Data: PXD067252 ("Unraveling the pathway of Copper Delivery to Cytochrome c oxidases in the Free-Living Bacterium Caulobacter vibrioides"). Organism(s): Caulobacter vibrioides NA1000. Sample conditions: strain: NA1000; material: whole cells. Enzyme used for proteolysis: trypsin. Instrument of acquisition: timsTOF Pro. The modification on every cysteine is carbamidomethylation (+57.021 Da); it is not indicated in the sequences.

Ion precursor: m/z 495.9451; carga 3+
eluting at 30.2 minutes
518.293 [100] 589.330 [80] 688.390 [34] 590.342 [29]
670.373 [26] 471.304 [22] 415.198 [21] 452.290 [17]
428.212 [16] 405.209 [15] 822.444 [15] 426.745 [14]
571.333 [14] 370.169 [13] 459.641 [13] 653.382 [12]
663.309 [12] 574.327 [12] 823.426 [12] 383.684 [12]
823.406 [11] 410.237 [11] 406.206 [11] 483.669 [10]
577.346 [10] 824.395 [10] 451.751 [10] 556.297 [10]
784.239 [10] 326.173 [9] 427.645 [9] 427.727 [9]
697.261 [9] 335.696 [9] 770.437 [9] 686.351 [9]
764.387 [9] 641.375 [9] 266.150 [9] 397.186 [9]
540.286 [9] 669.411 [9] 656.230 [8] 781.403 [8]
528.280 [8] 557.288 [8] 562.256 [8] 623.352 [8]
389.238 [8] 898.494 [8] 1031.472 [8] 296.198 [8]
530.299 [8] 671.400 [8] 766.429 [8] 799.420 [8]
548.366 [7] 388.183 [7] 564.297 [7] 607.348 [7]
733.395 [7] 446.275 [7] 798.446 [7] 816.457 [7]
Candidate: LDKLEAQVALTER 0.90
Error: -4.3 ppm | Matched intensity: 40% | Backbone bonds with an ion: 5 of 12 | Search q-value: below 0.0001 | Protein: Methyltransferase (CCNA_01748, A0A0H3C8W5) | Protein positions: 51-63 | Taxon: Caulobacter vibrioides | Order not fixed by the main ion series: L1-A6, T11-R13
Annotation: y3 (405.209); y4 (518.293); y5 (589.330); y6 (688.390); y7 (816.457); b6 (670.373); b6++ (335.696); b7 (798.446); y3-NH3 (388.183); y7-NH3 (799.420); b4-H2O (452.290); b7-NH3 (781.403); a7 (770.437); int. EAQV (428.212)